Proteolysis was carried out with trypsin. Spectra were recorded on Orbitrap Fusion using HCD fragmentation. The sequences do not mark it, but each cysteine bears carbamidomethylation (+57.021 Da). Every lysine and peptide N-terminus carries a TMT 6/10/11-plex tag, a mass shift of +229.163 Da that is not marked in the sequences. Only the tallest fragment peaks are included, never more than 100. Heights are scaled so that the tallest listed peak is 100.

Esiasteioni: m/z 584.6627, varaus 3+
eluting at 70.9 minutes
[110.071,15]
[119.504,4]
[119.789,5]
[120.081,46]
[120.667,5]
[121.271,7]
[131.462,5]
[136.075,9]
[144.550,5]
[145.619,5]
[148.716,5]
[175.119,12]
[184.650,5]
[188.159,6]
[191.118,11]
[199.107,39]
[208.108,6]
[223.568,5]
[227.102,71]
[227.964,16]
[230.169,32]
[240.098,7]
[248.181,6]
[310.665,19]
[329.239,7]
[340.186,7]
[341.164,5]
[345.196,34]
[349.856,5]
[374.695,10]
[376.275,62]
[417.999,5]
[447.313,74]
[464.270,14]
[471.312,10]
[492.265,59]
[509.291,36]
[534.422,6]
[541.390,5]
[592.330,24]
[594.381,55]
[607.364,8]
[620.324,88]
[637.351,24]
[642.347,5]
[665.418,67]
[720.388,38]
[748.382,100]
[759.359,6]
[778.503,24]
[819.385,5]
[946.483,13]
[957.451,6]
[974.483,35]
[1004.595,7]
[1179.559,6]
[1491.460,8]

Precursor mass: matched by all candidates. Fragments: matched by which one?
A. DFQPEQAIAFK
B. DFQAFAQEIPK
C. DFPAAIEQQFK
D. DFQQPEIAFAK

D, namely DFQQPEIAFAK. A count of matched b and y ions gives 7 for A, 4 for B, 3 for C and 11 for D.

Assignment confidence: 99%
Annotation: 120.081 (imm(F)); 199.107 (PE-CO internal); 227.102 (PE internal); 230.169 (whole tag); 340.186 (PEI internal); 345.196 (b1); 376.275 (y1); 447.313 (y2); 464.270 (a2); 492.265 (b2); 592.330 (a3); 594.381 (y3); 620.324 (b3); 665.418 (y4); 720.388 (a4); 748.382 (b4); 778.503 (y5); 946.483 (a6); 957.451 (b6-NH3); 974.483 (b6); 1004.595 (y7)